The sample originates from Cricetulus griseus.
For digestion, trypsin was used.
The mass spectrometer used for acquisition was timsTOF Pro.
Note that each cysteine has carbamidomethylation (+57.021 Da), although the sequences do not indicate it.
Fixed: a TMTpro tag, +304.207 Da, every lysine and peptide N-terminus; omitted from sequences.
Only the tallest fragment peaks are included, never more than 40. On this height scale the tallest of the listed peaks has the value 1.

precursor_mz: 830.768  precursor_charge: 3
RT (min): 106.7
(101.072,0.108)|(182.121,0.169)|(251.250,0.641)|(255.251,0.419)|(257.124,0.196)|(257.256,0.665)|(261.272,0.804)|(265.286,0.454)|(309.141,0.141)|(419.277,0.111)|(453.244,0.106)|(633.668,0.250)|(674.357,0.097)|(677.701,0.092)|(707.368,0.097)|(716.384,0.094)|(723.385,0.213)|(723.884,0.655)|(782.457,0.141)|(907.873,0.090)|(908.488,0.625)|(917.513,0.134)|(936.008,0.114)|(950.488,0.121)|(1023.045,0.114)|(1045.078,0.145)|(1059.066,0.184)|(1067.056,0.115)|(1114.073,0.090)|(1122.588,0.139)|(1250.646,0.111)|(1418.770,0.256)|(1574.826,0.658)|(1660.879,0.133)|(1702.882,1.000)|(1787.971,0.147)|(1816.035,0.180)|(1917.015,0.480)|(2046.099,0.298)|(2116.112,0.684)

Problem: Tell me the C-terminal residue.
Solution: E, that is, glutamate.

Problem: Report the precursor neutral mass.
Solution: The calculation (m/z − 1.00728) × 3 returns 2489.282 Da.

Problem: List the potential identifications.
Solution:
- NPSTNFREPVQQLTQAQVE, 99%

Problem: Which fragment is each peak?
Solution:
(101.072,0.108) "imm. Q"|(182.121,0.169) "unknown"|(251.250,0.641) "unknown"|(255.251,0.419) "unknown"|(257.124,0.196) "internal QQ"|(257.256,0.665) "unknown"|(261.272,0.804) "unknown"|(265.286,0.454) "unknown"|(309.141,0.141) "unknown"|(419.277,0.111) "unknown"|(453.244,0.106) "internal PVQQ"|(633.668,0.250) "unknown"|(674.357,0.097) "b(9)^2"|(677.701,0.092) "unknown"|(707.368,0.097) "unknown"|(716.384,0.094) "unknown"|(723.385,0.213) "unknown"|(723.884,0.655) "b(10)^2"|(782.457,0.141) "unknown"|(907.873,0.090) "unknown"|(908.488,0.625) "b(13)^2"|(917.513,0.134) "unknown"|(936.008,0.114) "unknown"|(950.488,0.121) "unknown"|(1023.045,0.114) "b(15)^2"|(1045.078,0.145) "unknown"|(1059.066,0.184) "unknown"|(1067.056,0.115) "unknown"|(1114.073,0.090) "b(17)-17^2"|(1122.588,0.139) "b(17)^2"|(1250.646,0.111) "b(8)"|(1418.770,0.256) "unknown"|(1574.826,0.658) "b(11)"|(1660.879,0.133) "unknown"|(1702.882,1.000) "b(12)"|(1787.971,0.147) "unknown"|(1816.035,0.180) "unknown"|(1917.015,0.480) "b(14)"|(2046.099,0.298) "unknown"|(2116.112,0.684) "b(16)"

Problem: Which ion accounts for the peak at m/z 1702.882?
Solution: The identity of the m/z 1702.882 peak is b(12): the first 12 residues (NPSTNFREPVQQ), charge 1+.

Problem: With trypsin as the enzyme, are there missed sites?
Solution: 1 in total, after R7.

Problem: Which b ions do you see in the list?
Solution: b8, b9, b10, b11, b12, b13, b14, b15, b16 and b17.

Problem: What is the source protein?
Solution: Exosome complex component 10 (H671_2g6267, A0A061IDI5), residues 1084 to 1102 (not unique: other genes encoding it, 2).